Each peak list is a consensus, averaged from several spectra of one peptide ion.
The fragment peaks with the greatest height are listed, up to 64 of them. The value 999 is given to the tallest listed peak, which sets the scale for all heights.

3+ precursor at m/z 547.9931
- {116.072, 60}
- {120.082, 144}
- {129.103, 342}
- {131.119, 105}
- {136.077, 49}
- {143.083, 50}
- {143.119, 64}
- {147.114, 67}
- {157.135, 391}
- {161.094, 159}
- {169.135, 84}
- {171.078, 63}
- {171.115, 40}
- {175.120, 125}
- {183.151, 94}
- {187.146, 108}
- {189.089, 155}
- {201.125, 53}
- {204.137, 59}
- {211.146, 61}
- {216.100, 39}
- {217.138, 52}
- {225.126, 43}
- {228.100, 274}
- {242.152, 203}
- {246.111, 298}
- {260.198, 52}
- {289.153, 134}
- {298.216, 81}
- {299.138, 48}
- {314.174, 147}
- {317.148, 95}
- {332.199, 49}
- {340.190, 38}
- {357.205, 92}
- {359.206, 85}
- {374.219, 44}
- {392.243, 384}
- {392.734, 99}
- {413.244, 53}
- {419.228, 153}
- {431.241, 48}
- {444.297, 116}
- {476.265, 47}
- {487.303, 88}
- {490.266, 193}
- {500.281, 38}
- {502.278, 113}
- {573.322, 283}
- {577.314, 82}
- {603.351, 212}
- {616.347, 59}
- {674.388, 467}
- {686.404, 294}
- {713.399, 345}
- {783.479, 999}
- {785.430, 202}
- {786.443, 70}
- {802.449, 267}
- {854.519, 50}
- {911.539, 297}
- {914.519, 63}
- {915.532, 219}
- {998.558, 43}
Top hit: TVVSRALLQALASQGK - 99%
Chemical formula: C71H128N22O22
Monoisotopic mass: 1640.9574 Da
Bond coverage: 10 of 15
Protein: ATP-dependent dethiobiotin synthetase BioD 2 (bioD2, P0A6E9)
Position in protein: 17-32
Interpreted peaks: 674.388 y7+ | 129.103 y1-H2O+ | 802.449 y8+ | 915.532 y9+ | 603.351 y6+ | 490.266 y5+ | 419.228 y4+ | 298.216 int(ALL) | 147.114 y1+ | 204.137 y2+ | 201.125 b2+ | 332.199 y3+

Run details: Material from Escherichia coli was analysed. The technique used to fragment the peptides was HCD.